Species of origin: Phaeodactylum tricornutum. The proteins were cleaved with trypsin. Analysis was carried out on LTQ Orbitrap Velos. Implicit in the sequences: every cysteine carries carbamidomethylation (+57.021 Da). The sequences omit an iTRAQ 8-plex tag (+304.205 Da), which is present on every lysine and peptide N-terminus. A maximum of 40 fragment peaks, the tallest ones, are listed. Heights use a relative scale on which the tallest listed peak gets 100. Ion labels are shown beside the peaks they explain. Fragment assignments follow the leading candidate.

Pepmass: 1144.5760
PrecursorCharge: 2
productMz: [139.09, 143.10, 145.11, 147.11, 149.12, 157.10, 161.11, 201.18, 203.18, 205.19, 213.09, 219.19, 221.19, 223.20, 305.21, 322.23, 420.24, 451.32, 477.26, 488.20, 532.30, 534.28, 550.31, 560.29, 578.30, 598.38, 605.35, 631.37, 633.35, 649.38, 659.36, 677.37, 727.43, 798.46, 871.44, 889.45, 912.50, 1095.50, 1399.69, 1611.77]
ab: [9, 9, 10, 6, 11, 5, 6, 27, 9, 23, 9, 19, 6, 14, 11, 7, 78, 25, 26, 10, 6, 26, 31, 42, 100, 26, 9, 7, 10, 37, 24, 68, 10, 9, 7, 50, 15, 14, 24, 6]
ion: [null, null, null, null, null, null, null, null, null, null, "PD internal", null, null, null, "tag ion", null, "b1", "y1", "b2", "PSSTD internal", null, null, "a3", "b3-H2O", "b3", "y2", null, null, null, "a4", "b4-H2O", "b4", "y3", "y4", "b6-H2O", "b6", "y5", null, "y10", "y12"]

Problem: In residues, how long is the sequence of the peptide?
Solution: Length: 16 residues.

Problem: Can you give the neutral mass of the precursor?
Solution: Taking the proton mass 1.00728 off the m/z and then multiplying by 2 gives 2287.137 Da.

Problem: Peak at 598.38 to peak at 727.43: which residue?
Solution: For a gap of 129.05, the match is glutamate (E), with residue mass 129.04.

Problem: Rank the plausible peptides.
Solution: DGTVPDPSSTDNAEFK
Est. probability: 0.99
Alternative assignments: -